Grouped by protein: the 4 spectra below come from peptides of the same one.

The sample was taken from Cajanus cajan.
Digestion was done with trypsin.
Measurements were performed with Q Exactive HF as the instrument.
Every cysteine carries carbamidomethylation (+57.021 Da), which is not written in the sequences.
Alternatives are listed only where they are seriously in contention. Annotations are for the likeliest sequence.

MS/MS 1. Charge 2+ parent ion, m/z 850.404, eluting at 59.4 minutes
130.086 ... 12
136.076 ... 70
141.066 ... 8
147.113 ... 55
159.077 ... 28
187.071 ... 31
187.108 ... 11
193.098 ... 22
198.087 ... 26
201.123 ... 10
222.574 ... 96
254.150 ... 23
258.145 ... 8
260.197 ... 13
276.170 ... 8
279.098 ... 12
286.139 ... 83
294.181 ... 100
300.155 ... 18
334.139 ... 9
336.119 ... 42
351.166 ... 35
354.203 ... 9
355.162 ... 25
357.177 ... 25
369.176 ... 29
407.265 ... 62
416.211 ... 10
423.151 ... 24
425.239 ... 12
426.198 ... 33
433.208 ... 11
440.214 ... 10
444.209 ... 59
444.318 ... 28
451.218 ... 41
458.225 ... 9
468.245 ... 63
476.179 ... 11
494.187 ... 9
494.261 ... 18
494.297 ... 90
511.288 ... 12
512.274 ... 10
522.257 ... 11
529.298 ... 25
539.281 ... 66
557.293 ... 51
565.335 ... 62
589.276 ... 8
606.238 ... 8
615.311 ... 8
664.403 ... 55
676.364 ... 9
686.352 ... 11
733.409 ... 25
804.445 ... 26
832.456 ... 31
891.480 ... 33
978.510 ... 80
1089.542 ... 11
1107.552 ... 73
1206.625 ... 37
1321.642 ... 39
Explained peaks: 130.086 is y1-NH3; 136.076 is immonium Y; 141.066 is b2-H2O; 147.113 is y1; 159.077 is b2; 198.087 is b3-H2O; 260.197 is y2; 300.155 is internal DAI; 336.119 is internal GYD; 423.151 is internal SGYD; 444.318 is y4; 476.179 is b5-H2O; 494.187 is b5; 733.409 is y7; 804.445 is y8; 891.480 is y9; 978.510 is y10; 1089.542 is y11-H2O; 1107.552 is y11; 1206.625 is y12; 1321.642 is y13
Likeliest peptide: ASGYDVESSASSDAILK
Probability correct: 99%

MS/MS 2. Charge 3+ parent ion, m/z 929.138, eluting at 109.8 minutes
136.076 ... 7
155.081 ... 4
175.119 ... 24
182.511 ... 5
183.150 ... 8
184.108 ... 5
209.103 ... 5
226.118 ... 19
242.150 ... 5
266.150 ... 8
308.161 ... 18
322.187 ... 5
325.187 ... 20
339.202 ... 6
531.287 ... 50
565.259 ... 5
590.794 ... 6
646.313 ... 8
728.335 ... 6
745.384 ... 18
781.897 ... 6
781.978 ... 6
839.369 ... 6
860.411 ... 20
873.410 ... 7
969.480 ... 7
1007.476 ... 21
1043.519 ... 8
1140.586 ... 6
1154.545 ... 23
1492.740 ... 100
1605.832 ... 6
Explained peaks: 136.076 is immonium Y; 155.081 is internal PG; 175.119 is y1; 184.108 is a2; 209.103 is internal AH; 226.118 is internal PGA; 242.150 is internal IQ; 266.150 is y5 2+; 308.161 is b3-NH3; 322.187 is internal AHI; 325.187 is b3; 339.202 is internal PIQ; 531.287 is y5; 565.259 is b5-NH3; 590.794 is b10 2+; 646.313 is y6; 728.335 is b6-NH3; 745.384 is y7; 860.411 is y8; 873.410 is b7; 1007.476 is y9; 1043.519 is b9; 1154.545 is y10; 1492.740 is y14; 1605.832 is y15
Likeliest peptide: NPIQEYQVAHIPGALFFDVDGIADR
Probability correct: 99%

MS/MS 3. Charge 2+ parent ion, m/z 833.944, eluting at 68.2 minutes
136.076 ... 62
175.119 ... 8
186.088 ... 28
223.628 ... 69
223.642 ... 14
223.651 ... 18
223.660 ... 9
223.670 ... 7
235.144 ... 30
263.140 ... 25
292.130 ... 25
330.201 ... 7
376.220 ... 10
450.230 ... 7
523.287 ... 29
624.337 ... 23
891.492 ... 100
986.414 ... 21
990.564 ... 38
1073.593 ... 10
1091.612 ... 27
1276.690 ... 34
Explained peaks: 136.076 is immonium Y; 186.088 is internal QG; 235.144 is a2; 263.140 is b2; 292.130 is internal YQ; 376.220 is y3; 523.287 is y4; 624.337 is y5; 891.492 is y8; 990.564 is y9; 1073.593 is y10-H2O; 1091.612 is y10; 1276.690 is y12
Likeliest peptide: VYQGQTVGPLTFQTK
Probability correct: 99%

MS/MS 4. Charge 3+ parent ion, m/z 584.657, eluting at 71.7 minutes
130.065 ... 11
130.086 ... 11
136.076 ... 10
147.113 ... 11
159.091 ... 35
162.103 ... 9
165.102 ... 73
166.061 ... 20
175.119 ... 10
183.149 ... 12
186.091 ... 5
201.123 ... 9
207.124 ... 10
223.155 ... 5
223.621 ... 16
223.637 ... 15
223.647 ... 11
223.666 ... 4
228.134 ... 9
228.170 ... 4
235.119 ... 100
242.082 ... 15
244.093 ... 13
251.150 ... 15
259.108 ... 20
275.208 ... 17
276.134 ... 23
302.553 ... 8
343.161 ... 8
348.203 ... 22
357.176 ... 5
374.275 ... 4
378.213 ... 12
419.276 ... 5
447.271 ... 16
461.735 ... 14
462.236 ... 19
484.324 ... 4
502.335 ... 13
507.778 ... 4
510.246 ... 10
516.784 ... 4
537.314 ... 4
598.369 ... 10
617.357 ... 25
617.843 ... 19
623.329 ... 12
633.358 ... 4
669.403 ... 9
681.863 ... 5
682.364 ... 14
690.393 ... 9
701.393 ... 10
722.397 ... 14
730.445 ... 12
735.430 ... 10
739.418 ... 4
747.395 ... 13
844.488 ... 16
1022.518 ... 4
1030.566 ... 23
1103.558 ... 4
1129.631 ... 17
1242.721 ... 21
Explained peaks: 130.086 is y1-NH3; 147.113 is y1; 159.091 is immonium W; 259.108 is b2-NH3; 275.208 is y2; 276.134 is b2; 343.161 is internal NLD; 348.203 is internal PHL; 357.176 is internal LDQ; 374.275 is y3; 447.271 is internal PHLV; 484.324 is y4-H2O; 502.335 is y4; 510.246 is b4; 617.357 is y5; 623.329 is b5; 690.393 is y11 2+; 722.397 is b6; 730.445 is y6; 747.395 is internal PHLVWN; 844.488 is y7; 1022.518 is b8; 1030.566 is y8; 1129.631 is y9; 1242.721 is y10
Likeliest peptide: FQPHLVWNLDQVKK
Probability correct: 99%

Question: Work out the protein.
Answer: Sulfurtransferase (KK1_036744, A0A151RH20).

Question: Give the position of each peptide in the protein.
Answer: NPIQEYQVAHIPGALFFDVDGIADR (53-77), ASGYDVESSASSDAILK (144-160), VYQGQTVGPLTFQTK (171-185), FQPHLVWNLDQVKK (186-199).

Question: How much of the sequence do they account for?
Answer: Covered residues: 71/318 (22%).